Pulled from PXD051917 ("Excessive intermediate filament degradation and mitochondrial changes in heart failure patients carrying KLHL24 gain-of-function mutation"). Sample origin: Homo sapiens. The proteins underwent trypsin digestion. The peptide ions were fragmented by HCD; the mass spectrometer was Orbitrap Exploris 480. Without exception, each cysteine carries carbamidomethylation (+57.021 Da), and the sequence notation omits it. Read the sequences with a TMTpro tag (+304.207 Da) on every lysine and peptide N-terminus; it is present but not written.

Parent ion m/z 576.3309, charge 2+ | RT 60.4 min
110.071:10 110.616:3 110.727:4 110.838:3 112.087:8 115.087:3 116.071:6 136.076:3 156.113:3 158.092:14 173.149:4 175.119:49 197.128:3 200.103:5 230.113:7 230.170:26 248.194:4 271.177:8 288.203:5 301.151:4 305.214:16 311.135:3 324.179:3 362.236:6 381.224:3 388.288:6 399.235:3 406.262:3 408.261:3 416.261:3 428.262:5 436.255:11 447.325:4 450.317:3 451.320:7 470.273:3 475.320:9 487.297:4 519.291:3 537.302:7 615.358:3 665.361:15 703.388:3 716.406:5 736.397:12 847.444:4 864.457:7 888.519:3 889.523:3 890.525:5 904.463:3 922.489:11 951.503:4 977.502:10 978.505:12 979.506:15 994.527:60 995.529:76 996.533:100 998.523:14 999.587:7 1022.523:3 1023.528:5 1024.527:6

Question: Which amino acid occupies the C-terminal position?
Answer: R (arginine).

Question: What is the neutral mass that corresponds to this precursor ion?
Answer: 1150.647 Da, from (m/z − 1.00728) × 2.

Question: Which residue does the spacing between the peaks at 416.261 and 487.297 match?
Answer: Spacing 71.036 -> alanine (A), residue mass 71.037.

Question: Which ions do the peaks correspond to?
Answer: 112.09 R-NH3 immonium, 158.09 y1-NH3, 175.12 y1, 271.18 y2-NH3, 288.20 y2, 301.15 TQA internal, 305.21 tag ion, 399.24 y3-NH3, 408.26 a1, 416.26 y3, 436.26 b1, 470.27 y4-NH3, 487.30 y4, 519.29 b2-H2O, 537.30 b2, 615.36 y5, 665.36 b3, 716.41 y6, 736.40 b4, 864.46 b5

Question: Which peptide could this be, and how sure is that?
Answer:
1) MTQAQLR (prob. 99%)

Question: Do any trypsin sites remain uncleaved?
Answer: Zero.

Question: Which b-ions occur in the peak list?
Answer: b1, b2, b3, b4 and b5.

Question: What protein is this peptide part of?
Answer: Nuclear respiratory factor 1 (NRF1, Q16656), residues 200 to 206.